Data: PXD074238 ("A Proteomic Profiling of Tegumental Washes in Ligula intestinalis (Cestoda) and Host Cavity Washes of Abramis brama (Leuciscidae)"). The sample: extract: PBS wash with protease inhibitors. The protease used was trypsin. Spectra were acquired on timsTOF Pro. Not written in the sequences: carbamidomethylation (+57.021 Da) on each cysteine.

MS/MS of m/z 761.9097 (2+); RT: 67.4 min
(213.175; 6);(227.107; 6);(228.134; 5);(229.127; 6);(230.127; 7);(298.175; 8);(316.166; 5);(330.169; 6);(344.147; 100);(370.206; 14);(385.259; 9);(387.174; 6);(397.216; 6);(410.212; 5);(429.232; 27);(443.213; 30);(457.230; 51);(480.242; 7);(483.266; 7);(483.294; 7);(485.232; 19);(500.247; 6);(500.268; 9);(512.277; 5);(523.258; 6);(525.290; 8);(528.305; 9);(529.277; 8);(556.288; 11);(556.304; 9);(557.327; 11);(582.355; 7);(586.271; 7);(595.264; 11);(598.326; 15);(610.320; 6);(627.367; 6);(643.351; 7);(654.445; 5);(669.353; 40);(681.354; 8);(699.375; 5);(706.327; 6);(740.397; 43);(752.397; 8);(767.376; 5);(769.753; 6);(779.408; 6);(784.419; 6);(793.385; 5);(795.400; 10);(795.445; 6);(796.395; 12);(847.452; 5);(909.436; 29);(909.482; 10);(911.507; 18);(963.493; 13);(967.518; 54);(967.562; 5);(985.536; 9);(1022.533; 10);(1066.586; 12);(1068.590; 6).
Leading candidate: IDDLVGGLAALSELH
Reliability: very strong
Close rivals: none
PTMs: none
Chemical formula: C67H111N17O23
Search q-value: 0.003
Cleavage: one end was not made by the enzyme
Stretches of unproven order: I1-D3, G6-L8, S12-H15
Assignments:
(213.175; 6) ?;(227.107; 6) ?;(228.134; 5) internal GGL;(229.127; 6) ?;(230.127; 7) ?;(298.175; 8) ?;(316.166; 5) ?;(330.169; 6) internal LSE;(344.147; 100) b3;(370.206; 14) ?;(385.259; 9) ?;(387.174; 6) ?;(397.216; 6) ?;(410.212; 5) ?;(429.232; 27) a4;(443.213; 30) internal DDLV;(457.230; 51) b4;(480.242; 7) ?;(483.266; 7) ?;(483.294; 7) ?;(485.232; 19) y4;(500.247; 6) ?;(500.268; 9) ?;(512.277; 5) ?;(523.258; 6) ?;(525.290; 8) ?;(528.305; 9) a5;(529.277; 8) ?;(556.288; 11) ?;(556.304; 9) b5;(557.327; 11) ?;(582.355; 7) ?;(586.271; 7) ?;(595.264; 11) ?;(598.326; 15) y5;(610.320; 6) ?;(627.367; 6) ?;(643.351; 7) ?;(654.445; 5) ?;(669.353; 40) y6;(681.354; 8) ?;(699.375; 5) ?;(706.327; 6) ?;(740.397; 43) y7;(752.397; 8) ?;(767.376; 5) ?;(769.753; 6) ?;(779.408; 6) ?;(784.419; 6) ?;(793.385; 5) ?;(795.400; 10) ?;(795.445; 6) ?;(796.395; 12) ?;(847.452; 5) ?;(909.436; 29) ?;(909.482; 10) ?;(911.507; 18) ?;(963.493; 13) ?;(967.518; 54) y10;(967.562; 5) ?;(985.536; 9) ?;(1022.533; 10) ?;(1066.586; 12) y11;(1068.590; 6) ?.